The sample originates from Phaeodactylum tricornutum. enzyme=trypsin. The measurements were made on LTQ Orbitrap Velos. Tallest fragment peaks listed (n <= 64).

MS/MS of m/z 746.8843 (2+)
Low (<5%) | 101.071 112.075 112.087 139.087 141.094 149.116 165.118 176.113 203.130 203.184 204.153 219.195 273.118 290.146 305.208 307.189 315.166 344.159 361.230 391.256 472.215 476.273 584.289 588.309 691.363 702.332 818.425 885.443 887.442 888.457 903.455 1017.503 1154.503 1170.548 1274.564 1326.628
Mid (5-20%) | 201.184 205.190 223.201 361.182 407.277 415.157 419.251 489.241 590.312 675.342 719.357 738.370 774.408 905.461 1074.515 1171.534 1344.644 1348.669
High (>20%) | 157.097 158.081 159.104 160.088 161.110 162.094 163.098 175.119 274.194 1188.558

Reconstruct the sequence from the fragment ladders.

Given a precursor m/z of 746.8843 and a charge of 2+, the neutral mass equals 1491.754 Da.

y fragments, read from the C-terminus, starting with one water and one proton (19.018):
y1 175.119: +156.101 = R
y2 290.146: +115.027 = D
y3 361.182: +71.036 = A
y4 489.241: +128.059 = Q
y5 588.309: +99.068 = V
y6 675.342: +87.033 = S
y7 774.408: +99.066 = V
y8 903.455: +129.047 = E
y9 1017.503: +114.048 = N
y10 1074.515: +57.012 = G
Delta mass, final y ion to intact peptide (MH+): 418.25 = N with the terminal +304.21

We read the b series from the N-terminus, starting from a proton (1.007):
b1 419.251: +418.244 = N with the terminal +304.21
b2 476.273: +57.022 = G
b3 590.312: +114.039 = N
b4 719.357: +129.045 = E
b5 818.425: +99.068 = V
b6 905.461: +87.036 = S

(itraq8)-NGNEVSVQADR, calculated mass 1491.758 Da, is the peptide that was matched.

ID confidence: 99%
Assigned peaks: imm(Q) = 101.07, imm(R-NH3) = 112.09, y1 = 175.12, y2-NH3 = 273.12, y2 = 290.15, internal-SVQ = 315.17, y3-NH3 = 344.16, y3 = 361.18, a1 = 391.26, b1 = 419.25, y4-NH3 = 472.22, b2 = 476.27, y4 = 489.24, y5 = 588.31, b3 = 590.31, y6 = 675.34, a4 = 691.36, b4-NH3 = 702.33, b4 = 719.36, parent-NH3²⁺ = 738.37, y7 = 774.41, b5 = 818.43, y8-H2O = 885.44, b6-H2O = 887.44, y8 = 903.46, b6 = 905.46, y9 = 1017.50, y10 = 1074.52